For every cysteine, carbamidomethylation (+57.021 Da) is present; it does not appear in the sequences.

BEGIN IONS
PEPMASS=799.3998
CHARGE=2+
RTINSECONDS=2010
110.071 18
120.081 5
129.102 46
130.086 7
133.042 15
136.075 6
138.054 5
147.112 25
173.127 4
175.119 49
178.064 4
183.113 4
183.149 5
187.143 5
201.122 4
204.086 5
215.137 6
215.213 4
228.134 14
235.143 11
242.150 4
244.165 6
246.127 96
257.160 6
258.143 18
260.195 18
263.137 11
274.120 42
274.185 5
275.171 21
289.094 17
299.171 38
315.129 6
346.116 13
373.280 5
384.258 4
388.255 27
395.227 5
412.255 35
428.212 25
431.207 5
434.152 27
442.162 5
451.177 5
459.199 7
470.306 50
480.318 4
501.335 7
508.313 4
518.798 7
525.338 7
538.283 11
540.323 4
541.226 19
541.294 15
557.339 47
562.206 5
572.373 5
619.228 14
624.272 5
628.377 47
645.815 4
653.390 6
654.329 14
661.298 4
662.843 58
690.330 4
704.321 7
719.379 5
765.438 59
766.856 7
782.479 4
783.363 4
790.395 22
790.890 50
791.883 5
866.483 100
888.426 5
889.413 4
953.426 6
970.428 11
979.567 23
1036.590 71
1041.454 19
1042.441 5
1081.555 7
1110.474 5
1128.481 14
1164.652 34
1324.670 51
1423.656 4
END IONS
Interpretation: CICQGITHASPVVR - firm, 99%
Elemental formula: C66H112N22O20S2; Calculated mass: 1596.7865 Da; Precursor error: -0.9 ppm; Backbone bonds with an ion: 12 of 13; Source protein: Importin N-terminal domain-containing protein (100121570, A0A7M7G6M4); Residues: 391-404; Species: Nasonia vitripennis; Residues the ladder does not order: P11-V12
Assigned peaks:
175.119: y1+
274.185: y2+
470.306: y4+
557.339: y5+
628.377: y6+
765.438: y7+
866.483: y8+
979.567: y9+
1036.590: y10+
518.798: y10++
1164.652: y11+
1324.670: y12+
662.843: y12++
719.379: y13++
274.120: b2+
434.152: b3+
562.206: b4+
619.228: b5+
970.428: b8+
1041.454: b9+
1128.481: b10+
1423.656: b13+
257.160: y2-NH3+
540.323: y5-NH3+
654.329: y12-NH3++
1110.474: b10-H2O+
133.042: a1+
246.127: a2+
790.395: prec-H2O++
790.890: prec-NH3++
187.143: internal-IT-CO
215.137: internal-IT
289.094: internal-CQ
299.171: internal-QGI
346.116: internal-CQG
459.199: internal-ICQG
110.071: immonium H

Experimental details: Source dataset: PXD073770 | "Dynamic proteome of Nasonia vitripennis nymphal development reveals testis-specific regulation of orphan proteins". Biological source: Nasonia vitripennis. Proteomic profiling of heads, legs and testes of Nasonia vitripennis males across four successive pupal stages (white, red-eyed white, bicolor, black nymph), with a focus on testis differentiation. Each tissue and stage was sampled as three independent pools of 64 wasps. Protein cleavage by trypsin. Data acquired on Q Exactive HF.